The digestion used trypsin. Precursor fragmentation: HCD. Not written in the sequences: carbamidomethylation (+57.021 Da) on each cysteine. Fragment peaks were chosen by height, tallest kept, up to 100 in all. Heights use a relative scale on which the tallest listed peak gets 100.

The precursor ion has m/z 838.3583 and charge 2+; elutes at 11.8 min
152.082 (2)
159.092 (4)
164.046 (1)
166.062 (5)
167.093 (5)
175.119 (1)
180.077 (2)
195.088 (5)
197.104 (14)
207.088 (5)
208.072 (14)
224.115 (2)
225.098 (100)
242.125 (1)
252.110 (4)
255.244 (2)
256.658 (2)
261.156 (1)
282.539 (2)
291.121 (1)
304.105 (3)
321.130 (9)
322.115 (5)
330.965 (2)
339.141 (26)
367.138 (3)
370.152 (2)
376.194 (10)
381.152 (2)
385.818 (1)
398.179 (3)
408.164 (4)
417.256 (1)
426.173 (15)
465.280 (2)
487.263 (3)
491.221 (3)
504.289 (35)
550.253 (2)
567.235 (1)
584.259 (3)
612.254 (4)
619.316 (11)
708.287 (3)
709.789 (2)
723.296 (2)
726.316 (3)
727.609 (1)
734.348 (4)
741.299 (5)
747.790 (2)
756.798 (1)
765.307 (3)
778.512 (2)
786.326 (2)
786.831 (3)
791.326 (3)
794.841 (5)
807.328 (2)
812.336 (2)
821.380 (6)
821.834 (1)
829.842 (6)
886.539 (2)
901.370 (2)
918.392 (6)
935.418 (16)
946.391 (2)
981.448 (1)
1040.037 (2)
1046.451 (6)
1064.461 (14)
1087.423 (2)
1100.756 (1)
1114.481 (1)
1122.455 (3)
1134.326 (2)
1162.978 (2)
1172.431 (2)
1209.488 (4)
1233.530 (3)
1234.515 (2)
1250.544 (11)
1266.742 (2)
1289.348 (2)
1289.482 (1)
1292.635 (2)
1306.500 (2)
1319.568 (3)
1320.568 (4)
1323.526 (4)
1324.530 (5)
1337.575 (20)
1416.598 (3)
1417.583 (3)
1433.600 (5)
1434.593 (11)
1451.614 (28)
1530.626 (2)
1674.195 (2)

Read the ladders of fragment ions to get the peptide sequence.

For precursor m/z 838.3583 and charge 2+: neutral mass 1674.702 Da.

y series | from C-terminus | start H2O + H+ (19.018):
y2 261.156: +242.138 = a gap that fits E + L/I, or K + N (order open)
y3 417.256: +156.100 = R
y4 504.289: +87.033 = S
y5 619.316: +115.027 = D
y6 734.348: +115.032 = D
y7 821.380: +87.032 = S
y8 935.418: +114.038 = N
y9 1064.461: +129.043 = E
y10 1250.544: +186.083 = W
y11 1337.575: +87.031 = S
y12 1451.614: +114.039 = N
Delta mass, final y ion to intact peptide (MH+): 224.10 = a gap that fits H + S (order open)

With a proton (1.007) as the starting point, the b ladder from the N-terminus reads:
b2 225.098: +224.091 = a gap that fits H + S (order open)
b3 339.141: +114.043 = N
b4 426.173: +87.032 = S
b5 612.254: +186.081 = W
b6 741.299: +129.045 = E
b ion 1172.431: +431.132 = residues not identified by this step

Sequence with mass gaps: [224.091 Da]NSWENSDDSR[242.138 Da].

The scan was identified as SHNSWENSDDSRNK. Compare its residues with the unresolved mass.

224.091 Da is SH, whose residues add up to 224.091.
242.138 Da is NK, whose residues add up to 242.138.
The whole peptide comes to 1674.698 Da, against 1674.702 measured.

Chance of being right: 99%
Annotated peaks: 159.092 = imm. W; 197.104 = a2; 207.088 = b2-H2O; 224.115 = int. HN-CO; 225.098 = b2; 252.110 = int. HN; 261.156 = y2; 321.130 = b3-H2O; 322.115 = b3-NH3; 339.141 = b3; 398.179 = a4; 408.164 = b4-H2O; 417.256 = y3; 426.173 = b4; 487.263 = y4-NH3; 504.289 = y4; 584.259 = a5; 612.254 = b5; 619.316 = y5; 708.287 = b12^2; 726.316 = y12^2; 734.348 = y6; 741.299 = b6; 756.798 = b13-NH3^2; 765.307 = b13^2; 786.326 = y13-NH3^2; 786.831 = y13-NH3^2 iso1; 794.841 = y13^2; 821.380 = y7; 829.842 = parent-NH3^2; 918.392 = y8-NH3; 935.418 = y8; 1046.451 = y9-H2O; 1064.461 = y9; 1172.431 = b10; 1233.530 = y10-NH3; 1250.544 = y10; 1319.568 = y11-H2O; 1320.568 = y11-H2O iso1; 1337.575 = y11; 1433.600 = y12-H2O; 1434.593 = y12-NH3; 1451.614 = y12